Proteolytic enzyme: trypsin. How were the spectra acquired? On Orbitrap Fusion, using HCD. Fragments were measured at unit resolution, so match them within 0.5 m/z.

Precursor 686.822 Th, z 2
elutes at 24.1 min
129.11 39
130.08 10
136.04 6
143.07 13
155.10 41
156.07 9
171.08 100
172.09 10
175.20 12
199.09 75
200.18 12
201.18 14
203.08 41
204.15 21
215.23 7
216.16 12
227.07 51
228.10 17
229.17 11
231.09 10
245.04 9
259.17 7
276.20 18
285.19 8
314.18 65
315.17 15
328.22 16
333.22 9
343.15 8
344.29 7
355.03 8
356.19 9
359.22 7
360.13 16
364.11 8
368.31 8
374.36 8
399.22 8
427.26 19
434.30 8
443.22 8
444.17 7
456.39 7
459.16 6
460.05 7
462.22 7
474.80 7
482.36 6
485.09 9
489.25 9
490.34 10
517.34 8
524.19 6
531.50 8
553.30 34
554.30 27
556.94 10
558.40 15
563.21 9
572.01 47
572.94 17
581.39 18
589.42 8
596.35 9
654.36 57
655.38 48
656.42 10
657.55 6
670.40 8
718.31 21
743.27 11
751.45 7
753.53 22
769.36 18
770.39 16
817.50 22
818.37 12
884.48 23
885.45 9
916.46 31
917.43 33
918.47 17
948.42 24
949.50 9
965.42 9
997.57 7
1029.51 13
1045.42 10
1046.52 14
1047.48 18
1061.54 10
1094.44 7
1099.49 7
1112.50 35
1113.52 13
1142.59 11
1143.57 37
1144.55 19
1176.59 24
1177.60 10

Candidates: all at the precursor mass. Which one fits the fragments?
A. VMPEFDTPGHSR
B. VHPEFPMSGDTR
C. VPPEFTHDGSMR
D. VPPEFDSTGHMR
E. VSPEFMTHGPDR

The answer is VMPEFDTPGHSR, option A.

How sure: 99%
Fragment matches:
y1: 175.20
y3: 399.22
y4: 456.39
y5: 553.30
y6: 654.36
y7: 769.36
y8: 916.46
y9: 1045.42
y10: 1142.59
y10 2+: 572.01
b2: 231.09
b3: 328.22
b8: 917.43
y7-H2O: 751.45
a2: 203.08
b8 isotope: 918.47